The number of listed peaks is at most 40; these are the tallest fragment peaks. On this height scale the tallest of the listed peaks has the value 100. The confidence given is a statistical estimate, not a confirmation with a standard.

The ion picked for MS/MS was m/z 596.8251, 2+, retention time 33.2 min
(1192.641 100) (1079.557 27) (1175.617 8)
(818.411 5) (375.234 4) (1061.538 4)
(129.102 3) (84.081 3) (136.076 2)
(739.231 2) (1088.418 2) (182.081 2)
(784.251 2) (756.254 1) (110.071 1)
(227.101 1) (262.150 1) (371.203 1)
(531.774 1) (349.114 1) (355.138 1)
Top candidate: KQREFESRL, probable
Chemical formula: C51H85N17O16
Cleavages seen: 2 of 8
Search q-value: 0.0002
Protein: Prelamin-A/C (LMNA, P02545)
Measured neutral mass: 1191.636 Da
Order not shown by the fragments: K1-E6, S7-R8
Fragment assignments: 1192.64 p | 818.41 b6 | 375.23 y3 | 1061.54 b8 | 84.08 Imm-K-NH3

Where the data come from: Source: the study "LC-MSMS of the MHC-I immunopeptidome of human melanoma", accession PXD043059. Sample origin: Homo sapiens. Sample details: extract: MHC class I immunoprecipitated peptides. These peptides were analyzed without prior protease digestion. Instrument: orbitrap.